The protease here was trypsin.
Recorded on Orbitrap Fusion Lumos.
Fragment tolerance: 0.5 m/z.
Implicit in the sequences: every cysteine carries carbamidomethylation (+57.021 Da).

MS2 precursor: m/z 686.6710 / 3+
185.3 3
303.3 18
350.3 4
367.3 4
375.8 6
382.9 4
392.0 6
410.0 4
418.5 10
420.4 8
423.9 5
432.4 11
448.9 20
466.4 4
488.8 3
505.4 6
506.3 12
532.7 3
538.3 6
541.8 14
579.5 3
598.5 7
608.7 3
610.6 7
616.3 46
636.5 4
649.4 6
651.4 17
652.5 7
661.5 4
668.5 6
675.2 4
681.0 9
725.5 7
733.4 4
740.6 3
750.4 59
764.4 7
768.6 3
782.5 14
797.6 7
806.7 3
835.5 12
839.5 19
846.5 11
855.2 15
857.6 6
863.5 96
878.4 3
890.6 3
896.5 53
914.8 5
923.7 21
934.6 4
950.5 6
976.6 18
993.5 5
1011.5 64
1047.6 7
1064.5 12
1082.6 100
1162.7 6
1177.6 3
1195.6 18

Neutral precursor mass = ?
2056.991 Da, obtained as 3 × (m/z − 1.00728).

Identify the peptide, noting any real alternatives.
LVHDNGNIIADGGGGYSDKR
Estimated confidence: very high, 99%
Other possibilities: n/a

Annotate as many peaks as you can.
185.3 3 a2
303.3 18 y2
350.3 4 b3
367.3 4 unassigned
375.8 6 b7^2+
382.9 4 unassigned
392.0 6 unassigned
410.0 4 unassigned
418.5 10 y3
420.4 8 y8^2+
423.9 5 unassigned
432.4 11 b8^2+
448.9 20 y9^2+
466.4 4 unassigned
488.8 3 b9^2+
505.4 6 y4
506.3 12 y10^2+
532.7 3 unassigned
538.3 6 unassigned
541.8 14 y11^2+
579.5 3 b5
598.5 7 y12^2+
608.7 3 unassigned
610.6 7 unassigned
616.3 46 y18^3+
636.5 4 b6
649.4 6 unassigned
651.4 17 y5-NH3
652.5 7 y5-NH3 iso1
661.5 4 unassigned
668.5 6 y5
675.2 4 unassigned
681.0 9 precursor-H2O^3+
725.5 7 y6
733.4 4 b7-NH3
740.6 3 y15^2+
750.4 59 b7
764.4 7 y7-H2O
768.6 3 unassigned
782.5 14 y7
797.6 7 y16^2+
806.7 3 unassigned
835.5 12 a8
839.5 19 y8
846.5 11 unassigned
855.2 15 y17^2+
857.6 6 unassigned
863.5 96 b8
878.4 3 unassigned
890.6 3 unassigned
896.5 53 y9
914.8 5 unassigned
923.7 21 y18^2+
934.6 4 unassigned
950.5 6 unassigned
976.6 18 b9
993.5 5 y10-H2O
1011.5 64 y10
1047.6 7 b10
1064.5 12 y11-H2O
1082.6 100 y11
1162.7 6 b11
1177.6 3 y12-H2O
1195.6 18 y12